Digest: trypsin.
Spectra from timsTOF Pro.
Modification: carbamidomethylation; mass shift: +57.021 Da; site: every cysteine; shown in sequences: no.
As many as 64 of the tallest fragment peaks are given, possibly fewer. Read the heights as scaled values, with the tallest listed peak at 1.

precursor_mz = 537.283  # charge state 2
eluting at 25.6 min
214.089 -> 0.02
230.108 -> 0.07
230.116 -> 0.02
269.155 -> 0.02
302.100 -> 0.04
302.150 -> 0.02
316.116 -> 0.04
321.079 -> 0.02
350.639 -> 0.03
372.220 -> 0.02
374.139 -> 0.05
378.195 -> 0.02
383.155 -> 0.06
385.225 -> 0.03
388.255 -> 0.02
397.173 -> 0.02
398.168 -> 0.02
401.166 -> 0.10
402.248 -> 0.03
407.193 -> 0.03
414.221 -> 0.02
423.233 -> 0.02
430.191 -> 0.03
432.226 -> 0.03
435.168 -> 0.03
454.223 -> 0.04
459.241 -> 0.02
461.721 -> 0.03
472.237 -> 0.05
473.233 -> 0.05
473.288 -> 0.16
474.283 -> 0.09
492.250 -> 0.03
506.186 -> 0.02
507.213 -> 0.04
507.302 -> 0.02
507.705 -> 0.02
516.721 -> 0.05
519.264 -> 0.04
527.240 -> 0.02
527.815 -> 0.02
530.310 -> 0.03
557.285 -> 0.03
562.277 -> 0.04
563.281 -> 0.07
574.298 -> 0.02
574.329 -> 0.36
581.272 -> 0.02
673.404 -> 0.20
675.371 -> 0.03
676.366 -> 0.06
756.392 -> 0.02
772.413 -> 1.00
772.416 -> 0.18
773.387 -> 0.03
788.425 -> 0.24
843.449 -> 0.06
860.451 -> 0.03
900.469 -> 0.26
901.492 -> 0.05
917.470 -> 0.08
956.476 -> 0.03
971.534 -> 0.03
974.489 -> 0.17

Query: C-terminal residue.
Residue: arginine (R).

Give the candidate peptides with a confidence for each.
VGEDVTANLR
Confidence: almost certain

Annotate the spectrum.
302.100  internal-GED
383.155  b4-H2O
385.225  y3-NH3
401.166  b4
402.248  y3
459.241  y8²⁺
473.288  y4
574.329  y5
673.404  y6
788.425  y7
917.470  y8
956.476  y9-H2O
974.489  y9
Likely co-fragmented peptide: TAGAPLNCIR (2+), giving b3 230.116, y4 562.277, y6 772.416, y7 843.449, y8 900.469